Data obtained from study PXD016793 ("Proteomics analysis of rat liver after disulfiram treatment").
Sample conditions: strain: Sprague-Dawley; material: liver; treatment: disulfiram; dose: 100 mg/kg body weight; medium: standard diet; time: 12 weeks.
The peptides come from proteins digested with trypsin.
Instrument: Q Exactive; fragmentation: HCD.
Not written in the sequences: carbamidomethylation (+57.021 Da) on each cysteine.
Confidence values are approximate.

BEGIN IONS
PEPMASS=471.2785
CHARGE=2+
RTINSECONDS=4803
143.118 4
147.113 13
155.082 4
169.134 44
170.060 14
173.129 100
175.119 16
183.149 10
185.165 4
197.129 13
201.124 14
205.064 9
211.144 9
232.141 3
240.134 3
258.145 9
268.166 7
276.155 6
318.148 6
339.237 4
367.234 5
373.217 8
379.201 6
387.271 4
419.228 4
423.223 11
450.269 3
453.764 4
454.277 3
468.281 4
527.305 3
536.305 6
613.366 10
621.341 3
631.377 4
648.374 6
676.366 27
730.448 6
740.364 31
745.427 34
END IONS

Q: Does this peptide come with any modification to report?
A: Nope.

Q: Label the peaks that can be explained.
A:
147.113: y1
169.134: a2
197.129: b2
268.166: internal PGL
367.234: internal VPGL
373.217: y7^2
379.201: y3
468.281: internal PGLVT
648.374: y6
745.427: y7

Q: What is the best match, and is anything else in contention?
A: PVPGLVTMK
P(correct): 95%